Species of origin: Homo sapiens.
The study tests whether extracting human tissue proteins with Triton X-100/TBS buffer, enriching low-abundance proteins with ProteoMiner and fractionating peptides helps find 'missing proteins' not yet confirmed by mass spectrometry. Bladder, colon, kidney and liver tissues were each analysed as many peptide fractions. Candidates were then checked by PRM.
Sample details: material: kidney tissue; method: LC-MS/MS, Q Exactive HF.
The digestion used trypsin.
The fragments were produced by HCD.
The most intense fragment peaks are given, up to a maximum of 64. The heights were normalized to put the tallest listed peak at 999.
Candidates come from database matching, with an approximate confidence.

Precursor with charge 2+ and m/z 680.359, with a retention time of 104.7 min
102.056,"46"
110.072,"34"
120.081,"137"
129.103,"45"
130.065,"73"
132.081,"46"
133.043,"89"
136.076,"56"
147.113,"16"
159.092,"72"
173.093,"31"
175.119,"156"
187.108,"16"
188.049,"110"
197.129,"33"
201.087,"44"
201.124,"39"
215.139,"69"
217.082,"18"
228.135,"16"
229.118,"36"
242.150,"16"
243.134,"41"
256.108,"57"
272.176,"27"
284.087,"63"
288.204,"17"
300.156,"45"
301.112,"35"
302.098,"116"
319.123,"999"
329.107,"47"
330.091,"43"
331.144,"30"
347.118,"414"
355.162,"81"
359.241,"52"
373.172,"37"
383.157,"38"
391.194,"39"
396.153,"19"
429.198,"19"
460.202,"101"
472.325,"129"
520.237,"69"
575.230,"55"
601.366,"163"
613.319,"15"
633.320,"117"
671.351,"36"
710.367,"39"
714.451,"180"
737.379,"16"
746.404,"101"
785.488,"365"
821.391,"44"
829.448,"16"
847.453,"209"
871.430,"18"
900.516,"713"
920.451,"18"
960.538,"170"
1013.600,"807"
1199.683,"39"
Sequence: C(+57.02)WLDALELALR
Estimated probability: 99%
Mods: carbamidomethylation on C1
Intensity explained: 69%
Cleavages seen: 10 of 10
Organism: Homo sapiens
Residues whose order the peaks leave open: none
Labelled peaks:
175.119	y1 +R
288.204	y2 +L
359.241	y3 +A
472.325	y4 +L
601.366	y5 +E
714.451	y6 +L
785.488	y7 +A
900.516	y8 +D
1013.600	y9 +L
1199.683	y10 +W
347.118	b2 +C(+57.02)W
460.202	b3 +L
575.230	b4 +D
329.107	b2-H2O
133.043	a1
319.123	a2
671.351	p-H2O^2
201.124	int LD-CO
215.139	int LE-CO
229.118	int LD
243.134	int LE
300.156	int LDA
429.198	int DALE
102.056	E immonium
159.092	W immonium